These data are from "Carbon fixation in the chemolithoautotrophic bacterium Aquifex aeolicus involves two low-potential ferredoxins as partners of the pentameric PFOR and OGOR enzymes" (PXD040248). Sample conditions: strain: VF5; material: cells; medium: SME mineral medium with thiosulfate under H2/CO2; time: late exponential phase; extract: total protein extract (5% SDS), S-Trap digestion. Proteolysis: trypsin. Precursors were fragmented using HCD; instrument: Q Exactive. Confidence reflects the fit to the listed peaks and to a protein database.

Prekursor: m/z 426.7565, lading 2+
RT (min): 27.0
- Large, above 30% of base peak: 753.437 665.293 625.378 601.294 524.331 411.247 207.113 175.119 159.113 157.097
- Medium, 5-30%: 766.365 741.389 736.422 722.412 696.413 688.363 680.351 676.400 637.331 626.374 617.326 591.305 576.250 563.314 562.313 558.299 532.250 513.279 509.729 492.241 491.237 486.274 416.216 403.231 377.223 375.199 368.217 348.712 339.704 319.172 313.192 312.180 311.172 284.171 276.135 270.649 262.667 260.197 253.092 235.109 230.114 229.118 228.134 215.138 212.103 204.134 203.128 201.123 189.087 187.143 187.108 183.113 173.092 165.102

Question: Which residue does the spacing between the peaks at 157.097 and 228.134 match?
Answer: The residue matching the gap of 71.037 is alanine (A), residue mass 71.037.

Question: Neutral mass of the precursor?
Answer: 851.498 Da, obtained as 2 × (m/z − 1.00728).

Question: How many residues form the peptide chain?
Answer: Peptide length = 8 residues.

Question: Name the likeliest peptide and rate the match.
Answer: VGATIVHR [99%]

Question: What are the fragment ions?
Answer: y7 = 753.437 | y3 = 411.247 | y1 = 175.119 | y5 = 625.378 | y4 = 524.331 | b2 = 157.097 | y6 = 696.413 | y2 = 312.180 | y5^2 = 313.192 | y7-18^2 = 368.217 | b3 = 228.134 | b4-18 = 311.172 | y7^2 = 377.223 | internal GAT-18 = 212.103 | internal GAT = 230.114 | y6^2 = 348.712 | y4^2 = 262.667 | b7^2 = 339.704

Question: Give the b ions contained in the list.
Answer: b2, b3 and b7.